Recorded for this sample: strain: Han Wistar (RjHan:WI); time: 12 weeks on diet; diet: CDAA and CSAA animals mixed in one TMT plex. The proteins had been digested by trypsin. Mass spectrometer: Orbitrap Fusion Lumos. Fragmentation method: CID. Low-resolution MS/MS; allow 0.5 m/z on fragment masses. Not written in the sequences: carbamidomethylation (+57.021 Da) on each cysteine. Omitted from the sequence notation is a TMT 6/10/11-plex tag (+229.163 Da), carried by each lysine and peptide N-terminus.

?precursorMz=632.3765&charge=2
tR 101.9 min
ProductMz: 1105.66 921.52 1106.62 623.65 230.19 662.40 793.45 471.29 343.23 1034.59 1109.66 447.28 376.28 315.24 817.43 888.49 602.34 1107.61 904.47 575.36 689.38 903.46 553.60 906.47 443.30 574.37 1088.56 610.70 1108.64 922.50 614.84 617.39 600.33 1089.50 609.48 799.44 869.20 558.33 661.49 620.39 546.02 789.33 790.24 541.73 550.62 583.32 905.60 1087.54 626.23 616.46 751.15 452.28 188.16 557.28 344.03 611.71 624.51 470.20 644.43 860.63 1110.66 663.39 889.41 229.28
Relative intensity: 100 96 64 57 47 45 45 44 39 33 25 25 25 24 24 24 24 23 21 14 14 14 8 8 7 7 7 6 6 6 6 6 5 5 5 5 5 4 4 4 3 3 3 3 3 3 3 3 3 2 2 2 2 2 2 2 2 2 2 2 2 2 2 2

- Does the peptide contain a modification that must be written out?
  No, none to report.

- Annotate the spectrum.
  376.28 y1, 447.28 y2, 575.36 y3, 662.40 y4, 793.45 y5, 921.52 y6, 343.23 b1, 471.29 b2, 602.34 b3, 689.38 b4, 817.43 b5, 888.49 b6, 557.28 y3-H2O, 558.33 y3-NH3, 644.43 y4-H2O, 903.46 y6-H2O, 904.47 y6-NH3, 799.44 b5-H2O, 315.24 a1, 443.30 a2, 574.37 a3, 623.65 p-H2O++, 663.39 y4 M+1, 889.41 b6 M+1, 905.60 y6-NH3 M+1, 922.50 y6 M+1

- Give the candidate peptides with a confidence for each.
  IQMSQAK 0.99